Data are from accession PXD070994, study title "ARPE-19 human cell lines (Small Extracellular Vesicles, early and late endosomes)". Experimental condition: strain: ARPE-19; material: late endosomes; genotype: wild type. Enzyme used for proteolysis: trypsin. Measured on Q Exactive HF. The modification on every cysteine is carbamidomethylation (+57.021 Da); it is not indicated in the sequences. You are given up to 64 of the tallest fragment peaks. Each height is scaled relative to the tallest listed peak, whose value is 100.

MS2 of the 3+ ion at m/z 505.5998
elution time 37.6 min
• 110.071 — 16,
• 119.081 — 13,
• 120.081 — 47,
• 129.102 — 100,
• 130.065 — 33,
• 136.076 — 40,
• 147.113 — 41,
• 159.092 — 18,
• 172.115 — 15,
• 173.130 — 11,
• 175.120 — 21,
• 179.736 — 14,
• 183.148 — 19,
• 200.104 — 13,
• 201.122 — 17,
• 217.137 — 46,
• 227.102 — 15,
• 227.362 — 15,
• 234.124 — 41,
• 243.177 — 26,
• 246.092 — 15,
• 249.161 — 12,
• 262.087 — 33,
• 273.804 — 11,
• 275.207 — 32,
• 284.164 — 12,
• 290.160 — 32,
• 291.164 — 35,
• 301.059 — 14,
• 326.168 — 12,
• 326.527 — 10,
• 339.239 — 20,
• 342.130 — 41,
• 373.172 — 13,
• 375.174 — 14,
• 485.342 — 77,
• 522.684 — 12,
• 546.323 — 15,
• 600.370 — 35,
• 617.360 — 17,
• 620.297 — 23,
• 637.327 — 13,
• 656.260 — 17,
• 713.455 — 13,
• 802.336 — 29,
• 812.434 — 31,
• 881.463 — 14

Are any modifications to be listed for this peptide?
No, nothing to report.

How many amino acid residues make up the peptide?
The peptide has 12 residues.

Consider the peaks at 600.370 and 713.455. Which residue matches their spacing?
The distance between the peaks is 113.085, which fits the residue mass of leucine or isoleucine (L/I), 113.084.

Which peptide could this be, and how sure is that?
KEDWNEIDPIKK
Match probability: 99%
Lower-ranked matches: none found

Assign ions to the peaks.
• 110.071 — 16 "?",
• 119.081 — 13 "?",
• 120.081 — 47 "?",
• 129.102 — 100 "y1-H2O",
• 130.065 — 33 "?",
• 136.076 — 40 "?",
• 147.113 — 41 "y1",
• 159.092 — 18 "Imm-W",
• 172.115 — 15 "?",
• 173.130 — 11 "?",
• 175.120 — 21 "?",
• 179.736 — 14 "?",
• 183.148 — 19 "?",
• 200.104 — 13 "?",
• 201.122 — 17 "?",
• 217.137 — 46 "?",
• 227.102 — 15 "?",
• 227.362 — 15 "?",
• 234.124 — 41 "?",
• 243.177 — 26 "y4++",
• 246.092 — 15 "?",
• 249.161 — 12 "?",
• 262.087 — 33 "?",
• 273.804 — 11 "?",
• 275.207 — 32 "y2",
• 284.164 — 12 "?",
• 290.160 — 32 "?",
• 291.164 — 35 "?",
• 301.059 — 14 "?",
• 326.168 — 12 "IDP internal",
• 326.527 — 10 "?",
• 339.239 — 20 "PIK internal",
• 342.130 — 41 "?",
• 373.172 — 13 "b3",
• 375.174 — 14 "?",
• 485.342 — 77 "y4",
• 522.684 — 12 "?",
• 546.323 — 15 "?",
• 600.370 — 35 "y5",
• 617.360 — 17 "?",
• 620.297 — 23 "?",
• 637.327 — 13 "?",
• 656.260 — 17 "b5-NH3",
• 713.455 — 13 "y6",
• 802.336 — 29 "b6",
• 812.434 — 31 "?",
• 881.463 — 14 "?"